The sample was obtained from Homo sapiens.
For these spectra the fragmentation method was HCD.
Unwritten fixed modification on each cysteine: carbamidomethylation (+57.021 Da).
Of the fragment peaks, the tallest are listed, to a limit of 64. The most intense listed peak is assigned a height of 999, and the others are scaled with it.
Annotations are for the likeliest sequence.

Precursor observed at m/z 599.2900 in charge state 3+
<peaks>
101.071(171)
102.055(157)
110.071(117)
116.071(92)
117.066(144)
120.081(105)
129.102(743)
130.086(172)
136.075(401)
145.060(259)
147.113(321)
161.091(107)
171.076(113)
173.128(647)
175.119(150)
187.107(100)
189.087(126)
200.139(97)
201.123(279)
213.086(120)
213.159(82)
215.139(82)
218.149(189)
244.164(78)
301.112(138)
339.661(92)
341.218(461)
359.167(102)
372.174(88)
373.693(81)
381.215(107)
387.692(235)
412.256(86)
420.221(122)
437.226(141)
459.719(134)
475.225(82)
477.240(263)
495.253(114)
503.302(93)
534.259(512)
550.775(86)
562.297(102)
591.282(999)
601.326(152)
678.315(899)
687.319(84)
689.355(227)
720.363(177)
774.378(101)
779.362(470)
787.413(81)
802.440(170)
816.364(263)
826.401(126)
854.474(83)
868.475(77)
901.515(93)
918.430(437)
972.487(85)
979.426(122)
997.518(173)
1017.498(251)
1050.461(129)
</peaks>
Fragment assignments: y7 = 591.282; y8 = 678.315; VT-CO internal = 173.128; y6 = 534.259; y9 = 779.362; b8 = 918.430; immonium Y = 136.075; VT internal = 201.123; y5 = 477.240; b2 = 145.060; b9 = 1017.498; y14^2 = 720.363; immonium E = 102.055; y1 = 175.119; a2 = 117.066; b8^2 = 459.719; y16^2 = 826.401; TS internal = 189.087; y4 = 420.221; PD internal = 213.086; TS-H2O internal = 171.076; TS-CO internal = 161.091; LRYE internal = 562.297; PDLRYE internal = 774.378; y8^2 = 339.661; b10-H2O^2 = 550.775
Interpretation: SGPDLRYEVTSGGGGTSR
Chance of being right: 99%
Theoretical neutral mass: 1794.8497 Da; Explained intensity: 56%; Cleavages seen: 10 of 17; Observed mass: 1794.848 Da; Order taken from the database: S1-G2, P3-D4, L5-E8, G15-S17